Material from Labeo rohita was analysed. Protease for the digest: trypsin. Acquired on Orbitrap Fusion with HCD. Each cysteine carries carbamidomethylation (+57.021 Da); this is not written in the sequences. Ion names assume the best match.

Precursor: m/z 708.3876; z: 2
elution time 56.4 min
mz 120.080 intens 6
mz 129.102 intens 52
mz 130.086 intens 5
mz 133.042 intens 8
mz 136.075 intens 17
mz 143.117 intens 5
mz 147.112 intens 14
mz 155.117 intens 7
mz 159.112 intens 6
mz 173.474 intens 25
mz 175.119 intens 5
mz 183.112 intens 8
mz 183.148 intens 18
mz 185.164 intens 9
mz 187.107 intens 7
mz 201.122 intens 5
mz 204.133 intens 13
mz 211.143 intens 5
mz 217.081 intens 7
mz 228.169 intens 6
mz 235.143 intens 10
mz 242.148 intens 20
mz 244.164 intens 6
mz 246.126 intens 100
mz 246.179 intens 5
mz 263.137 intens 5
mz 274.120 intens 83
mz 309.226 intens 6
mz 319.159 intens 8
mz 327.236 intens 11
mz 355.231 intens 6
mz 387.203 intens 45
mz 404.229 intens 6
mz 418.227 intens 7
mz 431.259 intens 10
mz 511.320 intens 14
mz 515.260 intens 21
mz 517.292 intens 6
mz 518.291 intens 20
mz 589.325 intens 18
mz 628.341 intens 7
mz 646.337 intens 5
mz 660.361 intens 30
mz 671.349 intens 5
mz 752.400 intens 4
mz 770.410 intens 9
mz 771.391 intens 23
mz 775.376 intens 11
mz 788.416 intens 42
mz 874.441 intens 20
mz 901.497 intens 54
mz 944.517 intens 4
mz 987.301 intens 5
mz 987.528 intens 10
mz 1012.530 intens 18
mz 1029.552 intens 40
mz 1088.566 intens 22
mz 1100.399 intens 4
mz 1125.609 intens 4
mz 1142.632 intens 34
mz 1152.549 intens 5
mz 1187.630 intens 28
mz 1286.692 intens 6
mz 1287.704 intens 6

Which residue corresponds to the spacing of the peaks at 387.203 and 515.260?
The interval measures 128.057 and matches glutamine (Q), residue mass 128.059.

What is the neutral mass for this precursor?
1414.761 Da. Working: subtract the proton mass 1.00728 from the m/z, then multiply by 2.

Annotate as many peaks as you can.
147.11 is y1 +K, 246.18 is y2 +V, 431.26 is y4 +GQ, 518.29 is y5 +S, 589.33 is y6 +A, 660.36 is y7 +A, 788.42 is y8 +Q, 901.50 is y9 +I, 1029.55 is y10 +Q, 1142.63 is y11 +L, 274.12 is b2 +CL, 387.20 is b3 +L, 515.26 is b4 +Q, 628.34 is b5 +I, 129.10 is y1-H2O, 130.09 is y1-NH3, 228.17 is y2-H2O, 770.41 is y8-H2O, 771.39 is y8-NH3, 1012.53 is y10-NH3, 1125.61 is y11-NH3, 133.04 is a1, 246.13 is a2, 242.15 is int(LQ), 355.23 is int(LLQ)

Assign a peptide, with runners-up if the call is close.
CLLQIQAASGQVK
Confidence: 99%
Could also be: none close

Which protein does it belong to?
Mitochondrial carnitine/acylcarnitine carrier protein (H4Q32_030775, A0ABQ8LBW3), residues 187 to 199.

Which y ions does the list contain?
y1, y2, y4, y5, y6, y7, y8, y9, y10 and y11.

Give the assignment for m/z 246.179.
The m/z 246.179 peak is y2, meaning the last 2 residues (VK), charge 1+.